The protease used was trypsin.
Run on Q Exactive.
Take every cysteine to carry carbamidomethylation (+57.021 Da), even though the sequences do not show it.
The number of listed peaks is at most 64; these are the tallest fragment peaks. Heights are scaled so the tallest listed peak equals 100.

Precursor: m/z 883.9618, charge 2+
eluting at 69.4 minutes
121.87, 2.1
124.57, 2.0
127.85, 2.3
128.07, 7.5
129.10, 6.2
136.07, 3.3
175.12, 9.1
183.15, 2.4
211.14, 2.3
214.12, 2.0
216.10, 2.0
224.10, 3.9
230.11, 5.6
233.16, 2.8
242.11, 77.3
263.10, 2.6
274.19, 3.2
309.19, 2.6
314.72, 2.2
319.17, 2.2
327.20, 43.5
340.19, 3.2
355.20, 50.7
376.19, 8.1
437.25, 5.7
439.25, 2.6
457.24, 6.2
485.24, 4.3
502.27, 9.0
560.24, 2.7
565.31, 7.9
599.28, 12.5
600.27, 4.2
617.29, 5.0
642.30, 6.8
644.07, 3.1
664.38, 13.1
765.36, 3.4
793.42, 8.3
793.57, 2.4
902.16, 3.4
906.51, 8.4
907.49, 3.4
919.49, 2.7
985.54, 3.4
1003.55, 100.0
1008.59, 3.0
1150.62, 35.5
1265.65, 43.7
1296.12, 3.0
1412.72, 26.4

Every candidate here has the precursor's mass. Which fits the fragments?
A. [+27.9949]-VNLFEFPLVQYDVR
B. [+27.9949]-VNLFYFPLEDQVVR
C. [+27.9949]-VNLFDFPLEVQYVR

Pick C, [+27.9949]-VNLFDFPLEVQYVR. Totals of matched b and y ions: 8 for A, 8 for B and 16 for C.

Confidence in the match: probable, 85%
Assignments: b1 = 128.07; immonium Y = 136.07; y1 = 175.12; internal PL-CO = 183.15; internal PL = 211.14; a2 = 214.12; b2-H2O = 224.10; b2 = 242.11; internal FD = 263.10; y2 = 274.19; a3 = 327.20; internal PLE = 340.19; b3 = 355.20; internal LFD = 376.19; y3 = 437.25; b4-NH3 = 485.24; b4 = 502.27; y4 = 565.31; b5-H2O = 599.28; b5 = 617.29; y5 = 664.38; y6 = 793.42; y7 = 906.51; y8-H2O = 985.54; y8 = 1003.55; y9 = 1150.62; y10 = 1265.65; y11 = 1412.72